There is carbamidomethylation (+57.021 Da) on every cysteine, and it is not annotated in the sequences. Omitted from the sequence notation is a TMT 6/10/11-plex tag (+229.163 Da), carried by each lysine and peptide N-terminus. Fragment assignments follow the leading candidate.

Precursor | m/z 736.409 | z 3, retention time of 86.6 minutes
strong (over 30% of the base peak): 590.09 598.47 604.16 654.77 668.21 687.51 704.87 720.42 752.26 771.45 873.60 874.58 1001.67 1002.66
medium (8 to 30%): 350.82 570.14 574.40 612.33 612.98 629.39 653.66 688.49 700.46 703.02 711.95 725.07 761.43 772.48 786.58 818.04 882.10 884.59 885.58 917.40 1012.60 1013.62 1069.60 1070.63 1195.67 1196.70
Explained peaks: y5 at 574.40, y6 at 687.51, y7 at 786.58, y8 at 873.60, y9 at 1001.67, y10^2+ at 570.14, y11 at 1195.67, y11^2+ at 598.47, b4 at 629.39, b5 at 700.46, b5^2+ at 350.82, b6 at 771.45, b7 at 884.59, b8 at 1012.60, b9 at 1069.60, b10^2+ at 604.16, b11^2+ at 668.21, b16^2+ at 917.40, y12-H2O^2+ at 653.66, b4-NH3 at 612.33, y6 iso1 at 688.49, b6 iso1 at 772.48, y8 iso1 at 874.58, b7 iso1 at 885.58
Top candidate: GDQVAALQGHQSVIQALSR, high, 99%
Cleavages seen: 12 of 18; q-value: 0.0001; From protein: Calmodulin-regulated spectrin-associated protein 1 (CAMSAP1, Q5T5Y3); Position in protein: 98-116; Organism: Homo sapiens; Stretches of unproven order: G1-V4, Q15-A16, L17-R19

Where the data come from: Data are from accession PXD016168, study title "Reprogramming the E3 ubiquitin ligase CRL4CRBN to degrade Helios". Origin (species): Homo sapiens. The sample: run type: fraction series; strain: Jurkat; material: cells; health: T-cell acute lymphoblastic leukemia cell line; time: 4 hours; tmt channels: vehicle (DMSO) x3, ALV1 1 µM, ALV2 1 µM; fraction: 11. Protein cleavage by trypsin. Which instrument and fragmentation? Orbitrap Fusion Lumos and CID. Fragment masses are of low resolution, good to about 0.5 m/z.